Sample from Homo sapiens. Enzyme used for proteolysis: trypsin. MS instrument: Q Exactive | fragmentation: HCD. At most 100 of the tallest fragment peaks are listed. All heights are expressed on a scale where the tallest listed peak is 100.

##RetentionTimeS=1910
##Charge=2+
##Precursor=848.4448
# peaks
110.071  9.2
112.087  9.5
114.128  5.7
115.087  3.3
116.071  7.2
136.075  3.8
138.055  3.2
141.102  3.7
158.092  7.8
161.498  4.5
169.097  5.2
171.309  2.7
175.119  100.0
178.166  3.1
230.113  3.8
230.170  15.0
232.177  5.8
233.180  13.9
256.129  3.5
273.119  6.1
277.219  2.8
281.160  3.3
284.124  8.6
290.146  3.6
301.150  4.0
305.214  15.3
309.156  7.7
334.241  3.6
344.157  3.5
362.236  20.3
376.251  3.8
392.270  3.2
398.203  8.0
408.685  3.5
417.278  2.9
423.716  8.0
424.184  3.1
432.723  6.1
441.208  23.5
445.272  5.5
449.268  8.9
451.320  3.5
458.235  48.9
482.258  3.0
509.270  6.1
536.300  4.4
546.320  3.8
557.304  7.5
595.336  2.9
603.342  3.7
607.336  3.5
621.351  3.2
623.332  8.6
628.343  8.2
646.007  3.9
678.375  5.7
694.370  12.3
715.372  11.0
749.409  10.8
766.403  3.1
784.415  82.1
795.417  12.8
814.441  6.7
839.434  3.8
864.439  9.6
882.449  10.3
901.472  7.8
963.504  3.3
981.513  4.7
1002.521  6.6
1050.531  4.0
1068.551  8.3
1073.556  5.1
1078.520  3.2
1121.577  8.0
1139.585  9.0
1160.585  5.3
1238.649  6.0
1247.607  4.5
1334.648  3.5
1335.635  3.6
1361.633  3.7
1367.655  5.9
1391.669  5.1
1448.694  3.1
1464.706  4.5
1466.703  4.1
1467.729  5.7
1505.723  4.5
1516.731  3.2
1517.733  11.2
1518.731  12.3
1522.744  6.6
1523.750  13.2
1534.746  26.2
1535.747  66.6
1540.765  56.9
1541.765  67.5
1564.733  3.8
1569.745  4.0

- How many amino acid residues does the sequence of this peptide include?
  Residue count: 15.

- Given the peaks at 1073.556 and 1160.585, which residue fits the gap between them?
  The distance between the peaks is 87.029, which fits the residue mass of serine (S), 87.032.

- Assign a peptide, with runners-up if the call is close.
  #1 (+304.21)-GSSSATSVSAVPADR, almost certain

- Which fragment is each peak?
  112.087 = imm. R-NH3; 158.092 = y1-NH3; 175.119 = y1; 273.119 = y2-NH3; 284.124 = int(PAD); 290.146 = y2; 305.214 = tag ion; 334.241 = a1; 344.157 = y3-NH3; 362.236 = b1; 441.208 = y4-NH3; 449.268 = b2; 458.235 = y4; 536.300 = b3; 557.304 = y5; 595.336 = a4; 623.332 = b4; 628.343 = y6; 694.370 = b5; 715.372 = y7; 795.417 = b6; 814.441 = y8; 839.434 = precursor-H2O²⁺; 864.439 = b7-H2O; 882.449 = b7; 901.472 = y9; 963.504 = b8-H2O; 981.513 = b8; 1002.521 = y10; 1050.531 = b9-H2O; 1068.551 = b9; 1073.556 = y11; 1121.577 = b10-H2O; 1139.585 = b10; 1160.585 = y12; 1238.649 = b11; 1334.648 = y14

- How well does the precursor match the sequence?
  The calculated m/z is 848.4453, so the error is -0.6 ppm.

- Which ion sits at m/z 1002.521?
  What appears at m/z 1002.521 is y10, namely the last 10 residues (TSVSAVPADR), charge 1+.

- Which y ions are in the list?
  y1, y2, y4, y5, y6, y7, y8, y9, y10, y11, y12 and y14.

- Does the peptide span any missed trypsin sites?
  No site was missed.